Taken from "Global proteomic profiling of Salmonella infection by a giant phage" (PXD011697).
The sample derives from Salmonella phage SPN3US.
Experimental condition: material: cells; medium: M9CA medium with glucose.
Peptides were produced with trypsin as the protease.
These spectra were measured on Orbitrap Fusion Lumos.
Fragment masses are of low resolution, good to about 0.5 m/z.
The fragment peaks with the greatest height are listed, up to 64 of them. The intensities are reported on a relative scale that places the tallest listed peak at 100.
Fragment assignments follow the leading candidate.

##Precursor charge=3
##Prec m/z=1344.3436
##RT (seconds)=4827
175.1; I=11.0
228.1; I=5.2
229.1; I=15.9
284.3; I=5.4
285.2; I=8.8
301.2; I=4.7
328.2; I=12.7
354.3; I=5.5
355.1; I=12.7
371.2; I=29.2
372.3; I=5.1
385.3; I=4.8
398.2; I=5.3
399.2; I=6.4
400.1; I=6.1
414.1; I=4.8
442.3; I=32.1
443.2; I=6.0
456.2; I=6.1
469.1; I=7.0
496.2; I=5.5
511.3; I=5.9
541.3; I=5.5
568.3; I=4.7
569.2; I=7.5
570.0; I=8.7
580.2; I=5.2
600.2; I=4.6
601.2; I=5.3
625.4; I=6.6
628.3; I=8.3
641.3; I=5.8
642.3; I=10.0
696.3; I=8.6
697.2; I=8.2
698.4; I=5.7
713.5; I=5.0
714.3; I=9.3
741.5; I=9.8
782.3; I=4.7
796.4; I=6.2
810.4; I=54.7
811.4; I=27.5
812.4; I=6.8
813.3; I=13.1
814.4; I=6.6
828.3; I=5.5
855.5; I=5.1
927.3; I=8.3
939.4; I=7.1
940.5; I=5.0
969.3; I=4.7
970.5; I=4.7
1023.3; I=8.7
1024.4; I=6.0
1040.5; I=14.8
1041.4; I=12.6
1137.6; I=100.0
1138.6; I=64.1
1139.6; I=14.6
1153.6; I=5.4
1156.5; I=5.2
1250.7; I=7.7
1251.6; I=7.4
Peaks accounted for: 175.1: y1, 371.2: y3, 442.3: y4, 541.3: y5, 642.3: y6, 713.5: y7, 810.4: y8, 939.4: y9, 1137.6: y11, 1250.7: y12, 229.1: b2, 328.2: b3, 456.2: b4, 628.3: b6, 741.5: b7, 855.5: b8, 1153.6: b11, 625.4: y6-NH3, 496.2: b5-NH3, 1040.5: b10 or y10, 372.3: y3 isotope, 443.2: y4 isotope, 811.4: y8 isotope, 940.5: y9 isotope, 1138.6: y11 isotope, 1251.6: y12 isotope
First choice: VEVQGDLNNALTQNPEQMNNVAVNSTLPTEPATVAPVR
Match probability: 99%
PTMs: none
Precursor mass error: +0.6 ppm
Matched intensity: 64%
Observed mass: 4030.009 Da
Stretches of unproven order: V1-E2, G5-D6, N9-L11, T12-T26, P28-T29, P36-V37